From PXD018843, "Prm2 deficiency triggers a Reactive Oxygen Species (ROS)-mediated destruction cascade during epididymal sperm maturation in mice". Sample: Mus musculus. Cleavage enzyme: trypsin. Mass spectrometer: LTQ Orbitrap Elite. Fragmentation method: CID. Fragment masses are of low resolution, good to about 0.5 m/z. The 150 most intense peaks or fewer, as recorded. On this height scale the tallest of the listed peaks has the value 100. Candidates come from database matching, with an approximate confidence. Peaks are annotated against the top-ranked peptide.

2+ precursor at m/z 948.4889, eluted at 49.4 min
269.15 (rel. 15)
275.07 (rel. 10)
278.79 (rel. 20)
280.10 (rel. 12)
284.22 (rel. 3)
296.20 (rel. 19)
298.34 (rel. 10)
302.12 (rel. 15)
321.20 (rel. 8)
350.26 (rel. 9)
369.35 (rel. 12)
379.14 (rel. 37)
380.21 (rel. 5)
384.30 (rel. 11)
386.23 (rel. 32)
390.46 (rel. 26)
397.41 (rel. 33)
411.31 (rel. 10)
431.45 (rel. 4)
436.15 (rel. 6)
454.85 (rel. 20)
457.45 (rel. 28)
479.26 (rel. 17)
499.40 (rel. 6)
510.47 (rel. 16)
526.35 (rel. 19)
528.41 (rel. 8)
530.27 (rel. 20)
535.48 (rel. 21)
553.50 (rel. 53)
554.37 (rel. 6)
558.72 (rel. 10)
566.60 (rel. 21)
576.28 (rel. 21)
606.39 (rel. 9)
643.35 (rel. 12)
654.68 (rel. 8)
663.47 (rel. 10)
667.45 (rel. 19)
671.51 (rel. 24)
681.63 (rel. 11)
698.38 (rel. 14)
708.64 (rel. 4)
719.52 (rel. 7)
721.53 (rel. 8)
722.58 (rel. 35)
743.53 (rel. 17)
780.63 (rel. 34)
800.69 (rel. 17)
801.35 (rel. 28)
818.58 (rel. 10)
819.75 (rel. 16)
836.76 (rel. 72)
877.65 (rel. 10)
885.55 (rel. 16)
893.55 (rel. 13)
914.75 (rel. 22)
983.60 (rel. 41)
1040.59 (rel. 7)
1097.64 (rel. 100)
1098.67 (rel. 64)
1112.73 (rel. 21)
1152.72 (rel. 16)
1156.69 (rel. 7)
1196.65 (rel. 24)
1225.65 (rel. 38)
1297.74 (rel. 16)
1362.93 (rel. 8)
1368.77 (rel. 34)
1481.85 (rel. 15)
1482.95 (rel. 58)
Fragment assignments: 836.76 (y7), 983.60 (y8), 1225.65 (y10), 722.58 (y6), 1368.77 (b12-H2O), 397.41 (y3), 457.45 (b8^2+), 671.51 (b6), 800.69 (b7), 510.47 (y4), 1481.85 (b13-H2O), 643.35 (a6), 818.58 (y7-H2O), 350.26 (a3), 1362.93 (y11), 1156.69 (b10-H2O)
Peptide: ETFVGHELFNPDIHLK
Confidence in the match: 99%
Theoretical neutral mass: 1894.9577 Da; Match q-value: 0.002; Taxon: Mus musculus; Neutral mass: 1894.963 Da